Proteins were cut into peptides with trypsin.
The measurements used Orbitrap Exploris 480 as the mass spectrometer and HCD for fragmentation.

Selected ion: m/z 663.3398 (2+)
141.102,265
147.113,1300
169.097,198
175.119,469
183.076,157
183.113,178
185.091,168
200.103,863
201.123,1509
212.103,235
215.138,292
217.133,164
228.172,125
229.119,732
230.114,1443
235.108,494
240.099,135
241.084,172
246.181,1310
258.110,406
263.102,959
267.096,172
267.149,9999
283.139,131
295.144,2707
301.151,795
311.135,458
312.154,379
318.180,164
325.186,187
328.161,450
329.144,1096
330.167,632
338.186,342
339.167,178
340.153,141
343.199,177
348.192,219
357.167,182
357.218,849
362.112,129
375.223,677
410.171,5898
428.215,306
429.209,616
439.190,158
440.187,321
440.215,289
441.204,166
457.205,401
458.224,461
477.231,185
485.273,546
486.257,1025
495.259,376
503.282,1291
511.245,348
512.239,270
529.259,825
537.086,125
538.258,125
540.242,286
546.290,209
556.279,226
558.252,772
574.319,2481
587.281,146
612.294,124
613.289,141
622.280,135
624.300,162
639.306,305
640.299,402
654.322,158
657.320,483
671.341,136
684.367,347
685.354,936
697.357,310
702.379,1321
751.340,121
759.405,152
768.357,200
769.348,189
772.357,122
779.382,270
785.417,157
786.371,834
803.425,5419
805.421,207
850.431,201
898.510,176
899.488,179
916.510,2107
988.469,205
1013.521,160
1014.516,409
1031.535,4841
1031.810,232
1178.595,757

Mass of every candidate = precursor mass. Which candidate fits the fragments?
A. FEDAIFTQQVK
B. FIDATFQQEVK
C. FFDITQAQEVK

Answer: C, FFDITQAQEVK. b and y ions matched: 3 for A, 5 for B and 13 for C.

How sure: 0.99
Fragment annotation:
147.113: y1
200.103: int QA
201.123: int DI-CO
212.103: int TQ-H2O
215.138: int IT
228.172: y2-H2O
229.119: int DI
230.114: int TQ
235.108: int FD-CO
240.099: int QE-H2O
246.181: y2
258.110: int QE
263.102: int FD
267.149: a2
283.139: int TQA-H2O
295.144: b2
301.151: int TQA
311.135: int AQE-H2O
312.154: int DIT-H2O
325.186: int ITQ-H2O
328.161: int QAQ
329.144: int AQE
330.167: int DIT
343.199: int ITQ
375.223: y3
410.171: b3
428.215: int AQEV
429.209: int TQAQ
457.205: int QAQE
458.224: int DITQ
477.231: int FDIT
485.273: y4-H2O
486.257: y4-NH3
503.282: y4
574.319: y5
624.300: b5
684.367: y6-H2O
685.354: y6-NH3
702.379: y6
785.417: y7-H2O
803.425: y7
899.488: y8-NH3
916.510: y8
1013.521: y9-H2O
1014.516: y9-NH3
1031.535: y9
1178.595: y10